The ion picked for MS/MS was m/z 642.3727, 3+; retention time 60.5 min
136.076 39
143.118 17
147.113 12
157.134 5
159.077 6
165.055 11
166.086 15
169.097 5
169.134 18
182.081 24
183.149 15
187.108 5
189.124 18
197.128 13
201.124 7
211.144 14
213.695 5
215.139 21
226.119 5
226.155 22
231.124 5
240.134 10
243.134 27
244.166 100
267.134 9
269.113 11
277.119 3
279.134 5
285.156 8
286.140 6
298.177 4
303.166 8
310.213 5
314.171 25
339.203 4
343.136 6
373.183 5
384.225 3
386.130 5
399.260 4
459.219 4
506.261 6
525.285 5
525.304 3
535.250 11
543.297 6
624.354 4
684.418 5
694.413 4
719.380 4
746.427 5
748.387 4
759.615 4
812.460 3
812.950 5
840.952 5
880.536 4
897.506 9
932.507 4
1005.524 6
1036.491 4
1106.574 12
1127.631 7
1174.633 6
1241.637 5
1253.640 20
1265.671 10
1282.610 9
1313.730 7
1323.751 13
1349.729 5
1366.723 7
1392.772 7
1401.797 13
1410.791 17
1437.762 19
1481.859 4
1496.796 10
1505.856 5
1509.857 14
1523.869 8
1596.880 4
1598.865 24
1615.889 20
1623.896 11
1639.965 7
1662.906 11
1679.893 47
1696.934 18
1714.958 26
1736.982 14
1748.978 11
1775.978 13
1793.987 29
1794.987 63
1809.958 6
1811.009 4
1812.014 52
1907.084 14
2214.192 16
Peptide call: LPVTNIRAKSWGLSVNGI [99%]
Elemental formula: C87H145N25O24
Calculated mass: 1924.0894 Da
Mass error: +3.5 ppm
Intensity explained: 29%
Backbone bonds with an ion: 9 of 17
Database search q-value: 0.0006
Residues whose order the peaks leave open: T4-N5, I6-G12, L13-S14
Annotated peaks: 183.149: a2 | 189.124: y2 | 211.144: b2 | 285.156: y3-H2O | 286.140: y3-NH3 | 298.177: internal-PVT | 303.166: y3 | 310.213: b3 | 384.225: y4-H2O | 525.304: b5 | 897.506: b17++ | 1323.751: b12 | 1505.856: b14-H2O | 1523.869: b14 | 1598.865: y15-NH3 | 1615.889: y15 | 1714.958: y16 | 1736.982: b16 | 1775.978: b17-H2O | 1793.987: b17 | 1794.987: y17-NH3 | 1812.014: y17
Another precursor seems to contribute: LEALFTKELEKVYDPK, charge 3, m/z 641.69; its peaks: 147.113: y1 | 243.134: b2 | 244.166: y2 | 314.171: b3 | 932.507: b8 | 1174.633: b10 | 1349.729: y11 | 1401.797: b12 | 1496.796: y12 | 1679.893: b14 | 1809.958: y15

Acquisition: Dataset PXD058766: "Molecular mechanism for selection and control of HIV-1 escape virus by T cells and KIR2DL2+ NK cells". Organisms in this study: Homo sapiens and Human immunodeficiency virus 1. Recorded for this sample: strain: CD4.221-C*12:02; material: B lymphoblastoid cells; treatment: HIV-1 NL4-3 PolV472A infection; genotype: virus Pol V472A mutant; time: 3 days post infection; extract: HLA class I peptides (W6/32 immunoprecipitation); fraction: even fraction pool. There was no protease digestion in this experiment. Acquired on Q Exactive HF.